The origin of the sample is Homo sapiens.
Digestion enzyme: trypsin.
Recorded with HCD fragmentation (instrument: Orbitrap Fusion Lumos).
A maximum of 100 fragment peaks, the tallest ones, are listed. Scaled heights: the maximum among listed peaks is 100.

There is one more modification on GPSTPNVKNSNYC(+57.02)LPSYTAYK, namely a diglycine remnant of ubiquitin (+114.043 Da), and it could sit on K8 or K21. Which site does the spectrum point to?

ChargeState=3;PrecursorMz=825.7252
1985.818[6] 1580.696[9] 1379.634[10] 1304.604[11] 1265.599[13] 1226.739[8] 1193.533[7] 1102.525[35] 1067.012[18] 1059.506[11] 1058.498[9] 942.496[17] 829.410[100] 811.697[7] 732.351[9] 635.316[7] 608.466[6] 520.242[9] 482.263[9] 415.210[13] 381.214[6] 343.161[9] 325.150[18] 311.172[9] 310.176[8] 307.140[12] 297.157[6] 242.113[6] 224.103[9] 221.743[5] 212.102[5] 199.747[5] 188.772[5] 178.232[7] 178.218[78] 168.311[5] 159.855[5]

For y7+ at 829.410, y8+ at 942.496 and y9+ at 1102.525, K8 gives a match and placement on K21 gives none. The site is K8, and the peptide is written GPSTPNVK(+114.04)NSNYC(+57.02)LPSYTAYK.

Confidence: 99%
What each peak is: y7+ 829.41; y9+ 1102.53; y17++ 1067.01; b4-H2O+ 325.15; y8+ 942.50; y7++ 415.21; y10+ 1265.60; y11+ 1379.63; y13+ 1580.70; b3-H2O+ 224.10; internal PSYTA 520.24; y6+ 732.35; y17-NH3++ 1058.50; y4+ 482.26; internal PNV 311.17; b4+ 343.16; y2+ 310.18; b7-H2O+ 635.32; y3+ 381.21; b3+ 242.11; internal PN 212.10